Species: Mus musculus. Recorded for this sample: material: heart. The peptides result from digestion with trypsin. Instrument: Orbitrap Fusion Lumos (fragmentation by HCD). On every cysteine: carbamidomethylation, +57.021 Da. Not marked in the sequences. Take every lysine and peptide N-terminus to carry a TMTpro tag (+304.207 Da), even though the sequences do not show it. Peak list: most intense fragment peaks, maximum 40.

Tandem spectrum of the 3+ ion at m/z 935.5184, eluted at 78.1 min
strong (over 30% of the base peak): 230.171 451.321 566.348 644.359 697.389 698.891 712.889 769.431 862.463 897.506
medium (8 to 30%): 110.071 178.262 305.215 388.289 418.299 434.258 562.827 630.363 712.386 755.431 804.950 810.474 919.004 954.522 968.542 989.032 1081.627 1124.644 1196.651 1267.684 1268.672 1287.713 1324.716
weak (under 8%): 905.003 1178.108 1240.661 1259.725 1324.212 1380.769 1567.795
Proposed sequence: EKEEYHLADLASLMDK (confidence 0.99)
Mods: only the fixed ones; Chemical formula: C106[13C]21H205N23[15N]6O38S; Calculated mass: 2803.5248 Da; Precursor mass error: +3.1 ppm; Cleavages seen: 13 of 15
Marked peaks:
110.07	immonium H
305.22	intact tag
434.26	b1
451.32	y1
562.83	b4^2
566.35	y2
644.36	b5^2
697.39	y3
712.89	b6^2
769.43	b7^2
804.95	b8^2
810.47	y4
862.46	b9^2
897.51	y5
919.00	b10^2
954.52	b11^2
968.54	y6
989.03	b12-18^2
1081.63	y7
1124.64	b4
1196.65	y8
1267.68	y9
1287.71	b5
1380.77	y10